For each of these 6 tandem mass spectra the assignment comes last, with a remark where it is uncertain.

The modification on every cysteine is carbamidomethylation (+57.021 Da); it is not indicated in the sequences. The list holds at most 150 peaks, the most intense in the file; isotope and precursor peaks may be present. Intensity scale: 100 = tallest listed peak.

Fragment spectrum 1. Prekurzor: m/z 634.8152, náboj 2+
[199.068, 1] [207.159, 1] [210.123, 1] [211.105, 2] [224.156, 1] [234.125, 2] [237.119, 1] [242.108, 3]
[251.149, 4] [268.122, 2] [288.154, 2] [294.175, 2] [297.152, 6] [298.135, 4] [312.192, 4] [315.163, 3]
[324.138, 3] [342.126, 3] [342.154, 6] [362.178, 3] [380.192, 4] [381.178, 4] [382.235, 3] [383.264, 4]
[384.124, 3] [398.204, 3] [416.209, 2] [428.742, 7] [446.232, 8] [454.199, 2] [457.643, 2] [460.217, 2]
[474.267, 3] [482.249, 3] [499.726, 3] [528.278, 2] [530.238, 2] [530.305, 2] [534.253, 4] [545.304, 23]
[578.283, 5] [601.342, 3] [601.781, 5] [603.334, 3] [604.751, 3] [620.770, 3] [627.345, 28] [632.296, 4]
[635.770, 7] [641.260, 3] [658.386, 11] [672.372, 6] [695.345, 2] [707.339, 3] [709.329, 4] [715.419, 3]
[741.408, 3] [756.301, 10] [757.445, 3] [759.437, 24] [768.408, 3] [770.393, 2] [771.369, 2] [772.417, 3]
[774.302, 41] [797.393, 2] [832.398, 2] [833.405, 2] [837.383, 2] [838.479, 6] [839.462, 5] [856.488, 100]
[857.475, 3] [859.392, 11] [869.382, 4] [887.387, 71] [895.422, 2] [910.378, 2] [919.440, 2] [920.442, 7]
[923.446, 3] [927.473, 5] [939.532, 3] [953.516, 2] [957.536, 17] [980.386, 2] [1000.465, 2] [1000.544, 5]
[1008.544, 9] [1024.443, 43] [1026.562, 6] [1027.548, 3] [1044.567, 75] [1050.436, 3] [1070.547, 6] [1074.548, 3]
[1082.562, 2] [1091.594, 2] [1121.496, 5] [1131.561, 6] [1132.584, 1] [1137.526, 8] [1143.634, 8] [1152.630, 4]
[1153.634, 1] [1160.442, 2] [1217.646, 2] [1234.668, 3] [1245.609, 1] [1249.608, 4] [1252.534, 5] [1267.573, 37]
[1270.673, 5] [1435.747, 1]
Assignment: HGFSETDIHIL (confidence 0.99)
Modified residues: none | Molecular formula: C57H85N15O18 | Calculated monoisotopic mass: 1267.6197 Da | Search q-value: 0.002
Assigned peaks: y8 927.473, y9 1074.548, y10 1131.561, b3 342.154, b7 774.302, b8 887.387, b9 1024.443, b10 1137.526, b6-H2O 641.260, b8-H2O 869.382, a8 859.392

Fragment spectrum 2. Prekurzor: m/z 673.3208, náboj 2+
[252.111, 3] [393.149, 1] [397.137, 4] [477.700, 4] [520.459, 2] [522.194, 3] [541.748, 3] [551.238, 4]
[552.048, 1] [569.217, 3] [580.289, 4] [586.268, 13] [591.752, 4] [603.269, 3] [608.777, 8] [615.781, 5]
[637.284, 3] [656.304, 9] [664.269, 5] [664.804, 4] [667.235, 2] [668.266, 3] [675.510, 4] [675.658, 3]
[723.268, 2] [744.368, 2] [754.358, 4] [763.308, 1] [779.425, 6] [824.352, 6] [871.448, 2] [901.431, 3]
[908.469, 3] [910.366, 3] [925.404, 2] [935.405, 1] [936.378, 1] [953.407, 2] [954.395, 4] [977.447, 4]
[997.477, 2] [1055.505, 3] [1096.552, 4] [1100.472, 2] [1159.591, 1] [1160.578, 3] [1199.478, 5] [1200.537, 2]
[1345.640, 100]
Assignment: GENHEEKEFVK (confidence 0.85); alternatively something unlisted (confidence 0.15)
Modified residues: none | Molecular formula: C58H88N16O21 | Calculated monoisotopic mass: 1344.6310 Da | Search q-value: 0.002
Assigned peaks: y6 779.425, y7 908.469, y9 1159.591, y9 2+ 580.289, b7 824.352, b8 953.407, b9 1100.472, b8-NH3 936.378, b10-NH3 2+ 591.752, a8 925.404, precursor-NH3 2+ 664.804, precursor 1345.640

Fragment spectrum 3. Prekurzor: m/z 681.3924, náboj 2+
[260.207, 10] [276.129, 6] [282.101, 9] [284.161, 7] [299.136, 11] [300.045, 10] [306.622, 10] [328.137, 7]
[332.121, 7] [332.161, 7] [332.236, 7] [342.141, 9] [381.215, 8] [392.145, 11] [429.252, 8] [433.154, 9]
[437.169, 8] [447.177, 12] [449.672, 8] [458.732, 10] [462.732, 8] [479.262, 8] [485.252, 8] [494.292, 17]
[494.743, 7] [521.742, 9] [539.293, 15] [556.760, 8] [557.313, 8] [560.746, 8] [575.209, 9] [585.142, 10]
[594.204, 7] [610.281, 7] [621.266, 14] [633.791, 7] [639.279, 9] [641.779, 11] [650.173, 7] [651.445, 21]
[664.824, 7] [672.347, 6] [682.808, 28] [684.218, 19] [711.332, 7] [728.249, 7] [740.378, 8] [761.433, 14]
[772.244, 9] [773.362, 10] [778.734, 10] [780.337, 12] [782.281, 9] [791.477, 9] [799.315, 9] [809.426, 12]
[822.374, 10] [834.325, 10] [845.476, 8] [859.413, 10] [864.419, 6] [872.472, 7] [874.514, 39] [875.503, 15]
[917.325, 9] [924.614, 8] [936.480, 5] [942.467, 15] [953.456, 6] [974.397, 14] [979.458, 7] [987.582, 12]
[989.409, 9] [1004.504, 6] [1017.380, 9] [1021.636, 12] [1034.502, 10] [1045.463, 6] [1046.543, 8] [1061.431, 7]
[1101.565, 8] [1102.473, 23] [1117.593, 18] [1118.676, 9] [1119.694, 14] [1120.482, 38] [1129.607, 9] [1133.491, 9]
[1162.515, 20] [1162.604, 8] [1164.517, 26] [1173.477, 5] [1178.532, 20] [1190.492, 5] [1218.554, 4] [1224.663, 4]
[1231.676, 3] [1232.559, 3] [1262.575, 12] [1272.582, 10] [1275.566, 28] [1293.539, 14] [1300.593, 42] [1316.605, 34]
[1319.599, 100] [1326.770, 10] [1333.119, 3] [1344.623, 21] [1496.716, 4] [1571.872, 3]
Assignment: NEPVDRPPVLLI (confidence 0.55); alternatively something unlisted (confidence 0.45)
Assigned peaks: y6 651.445, y9 1021.636, y10 1118.676, b6 711.332, b9 1004.504, b10 1117.593

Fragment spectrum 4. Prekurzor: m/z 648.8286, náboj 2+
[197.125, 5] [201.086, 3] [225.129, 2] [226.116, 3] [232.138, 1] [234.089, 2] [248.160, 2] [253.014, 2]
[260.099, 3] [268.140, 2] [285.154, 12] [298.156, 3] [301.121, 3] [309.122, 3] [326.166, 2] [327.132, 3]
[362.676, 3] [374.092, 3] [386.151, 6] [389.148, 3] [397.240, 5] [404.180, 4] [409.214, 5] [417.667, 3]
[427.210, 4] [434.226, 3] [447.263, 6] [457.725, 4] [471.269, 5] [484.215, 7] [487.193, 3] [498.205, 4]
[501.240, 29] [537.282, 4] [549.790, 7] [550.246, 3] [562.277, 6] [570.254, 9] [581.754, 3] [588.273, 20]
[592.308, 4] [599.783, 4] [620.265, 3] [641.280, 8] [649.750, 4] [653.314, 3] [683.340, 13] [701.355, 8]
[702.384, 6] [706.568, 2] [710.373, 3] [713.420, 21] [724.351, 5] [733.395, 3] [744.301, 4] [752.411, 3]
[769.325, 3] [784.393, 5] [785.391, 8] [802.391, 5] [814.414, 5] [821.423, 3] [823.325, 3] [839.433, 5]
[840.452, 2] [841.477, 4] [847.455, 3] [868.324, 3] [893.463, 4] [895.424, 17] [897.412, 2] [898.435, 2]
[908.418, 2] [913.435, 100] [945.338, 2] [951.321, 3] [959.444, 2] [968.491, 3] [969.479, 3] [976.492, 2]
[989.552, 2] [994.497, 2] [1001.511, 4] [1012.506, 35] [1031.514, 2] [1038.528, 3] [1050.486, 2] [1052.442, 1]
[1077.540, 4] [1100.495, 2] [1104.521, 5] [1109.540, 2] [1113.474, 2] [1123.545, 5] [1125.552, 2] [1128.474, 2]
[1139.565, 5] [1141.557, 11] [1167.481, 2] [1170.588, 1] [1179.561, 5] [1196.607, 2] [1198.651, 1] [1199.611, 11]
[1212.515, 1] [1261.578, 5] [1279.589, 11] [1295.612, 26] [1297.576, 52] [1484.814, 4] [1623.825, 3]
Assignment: GVQVE[Dehydrated]TISPGDGR (confidence 0.45); alternatively GVQVET[Dehydrated]ISPGDGR (confidence 0.40); alternatively something unlisted (confidence 0.15)
Assigned peaks (best match): y2 232.138, y4 404.180, y5 501.240, y6 588.273, y7 701.355, y8 802.391, y9 913.435, y10 1012.506, b3 285.154, b9 893.463, y5-NH3 484.215, y6-H2O 570.254, y7-H2O 683.340, y8-H2O 784.393, y8-NH3 785.391, y9-H2O 895.424, y10-H2O 994.497, y11-NH3 1123.545, y11-NH3 2+ 562.277, b12-H2O 1104.521

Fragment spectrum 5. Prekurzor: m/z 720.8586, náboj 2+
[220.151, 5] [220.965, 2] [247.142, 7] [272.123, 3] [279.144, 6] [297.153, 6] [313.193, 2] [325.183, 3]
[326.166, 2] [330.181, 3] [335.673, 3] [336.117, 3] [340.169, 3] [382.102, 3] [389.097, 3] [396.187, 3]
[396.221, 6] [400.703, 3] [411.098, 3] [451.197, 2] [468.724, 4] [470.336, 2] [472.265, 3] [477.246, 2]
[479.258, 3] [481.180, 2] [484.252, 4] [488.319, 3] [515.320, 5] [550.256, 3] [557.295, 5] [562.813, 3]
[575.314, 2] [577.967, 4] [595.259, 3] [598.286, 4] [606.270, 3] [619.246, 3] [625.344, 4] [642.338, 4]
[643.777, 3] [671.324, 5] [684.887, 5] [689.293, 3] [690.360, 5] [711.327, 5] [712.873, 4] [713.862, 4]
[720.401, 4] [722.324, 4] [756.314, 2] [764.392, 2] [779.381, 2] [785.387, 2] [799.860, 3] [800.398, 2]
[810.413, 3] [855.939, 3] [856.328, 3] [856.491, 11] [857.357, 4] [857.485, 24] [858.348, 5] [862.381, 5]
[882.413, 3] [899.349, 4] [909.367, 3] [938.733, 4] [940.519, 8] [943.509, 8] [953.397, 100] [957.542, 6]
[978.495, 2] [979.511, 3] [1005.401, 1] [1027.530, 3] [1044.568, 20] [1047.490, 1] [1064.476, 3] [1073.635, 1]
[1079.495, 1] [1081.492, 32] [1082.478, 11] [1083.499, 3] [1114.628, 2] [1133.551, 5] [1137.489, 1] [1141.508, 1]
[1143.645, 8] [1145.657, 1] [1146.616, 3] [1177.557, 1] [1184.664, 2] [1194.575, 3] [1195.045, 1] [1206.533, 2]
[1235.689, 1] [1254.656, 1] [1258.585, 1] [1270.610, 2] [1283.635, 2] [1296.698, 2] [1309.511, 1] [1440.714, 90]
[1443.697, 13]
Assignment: VFIKPTCPYCR (confidence 0.99)
Modified residues: only the fixed ones | Molecular formula: C65H101N17O16S2 | Calculated monoisotopic mass: 1439.7054 Da | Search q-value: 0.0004
Assigned peaks: y4 595.259, y6 856.328, y7 953.397, y8 1081.492, y9 1194.575, y10 2+ 671.324, b2 247.142, b4 488.319, b8 943.509, b8 2+ 472.265, y3-NH3 481.180, y8-NH3 1064.476, y9-NH3 1177.557, precursor 1440.714

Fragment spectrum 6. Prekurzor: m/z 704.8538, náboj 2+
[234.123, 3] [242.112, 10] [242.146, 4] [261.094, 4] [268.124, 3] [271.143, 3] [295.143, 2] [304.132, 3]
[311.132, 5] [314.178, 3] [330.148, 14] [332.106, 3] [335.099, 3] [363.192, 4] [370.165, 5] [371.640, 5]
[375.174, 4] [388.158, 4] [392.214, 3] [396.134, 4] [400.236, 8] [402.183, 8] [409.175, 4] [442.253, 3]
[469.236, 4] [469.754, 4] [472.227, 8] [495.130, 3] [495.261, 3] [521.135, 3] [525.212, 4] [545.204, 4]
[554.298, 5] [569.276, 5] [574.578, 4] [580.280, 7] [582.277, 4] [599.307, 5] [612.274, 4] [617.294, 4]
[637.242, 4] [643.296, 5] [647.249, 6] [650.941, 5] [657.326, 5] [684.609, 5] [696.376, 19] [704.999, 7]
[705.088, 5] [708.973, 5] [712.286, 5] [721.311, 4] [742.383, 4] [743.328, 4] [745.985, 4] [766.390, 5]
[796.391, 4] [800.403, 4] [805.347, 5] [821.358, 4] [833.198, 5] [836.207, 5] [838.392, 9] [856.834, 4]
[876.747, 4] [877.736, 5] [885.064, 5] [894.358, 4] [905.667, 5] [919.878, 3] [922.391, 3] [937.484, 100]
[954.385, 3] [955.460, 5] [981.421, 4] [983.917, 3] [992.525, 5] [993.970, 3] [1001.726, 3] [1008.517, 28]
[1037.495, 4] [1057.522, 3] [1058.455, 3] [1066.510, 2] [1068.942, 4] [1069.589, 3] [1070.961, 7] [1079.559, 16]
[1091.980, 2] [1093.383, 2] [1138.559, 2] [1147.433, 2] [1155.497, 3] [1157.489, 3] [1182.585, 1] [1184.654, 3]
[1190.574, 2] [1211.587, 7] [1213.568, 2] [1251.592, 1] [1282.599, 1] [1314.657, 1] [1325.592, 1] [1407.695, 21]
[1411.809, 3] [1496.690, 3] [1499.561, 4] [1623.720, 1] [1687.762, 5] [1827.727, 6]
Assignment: PTMAAPGSPSLSHR (confidence 0.80); alternatively something unlisted (confidence 0.20)
Assigned peaks: y6 696.376, y7 2+ 392.214, y9 937.484, y10 1008.517, y11 1079.559, b3 330.148, b5 472.227, b6 569.276, y4-NH3 495.261, y7-NH3 766.390, internal-PGS 242.112, internal-TMA 304.132

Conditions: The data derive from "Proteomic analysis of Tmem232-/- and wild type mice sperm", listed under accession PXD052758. Biological source: Mus musculus. Sperm lysed in 8 M urea with protease inhibitors, sonicated, BCA-quantified, trypsin-digested, TMT-labelled; UPLC coupled to timsTOF Pro; MaxQuant search against UniProt mouse. Proteins were digested with trypsin. For these measurements the instrument was timsTOF Pro. Fragment peaks have been charge-reduced to 1+ wherever their charge could be determined.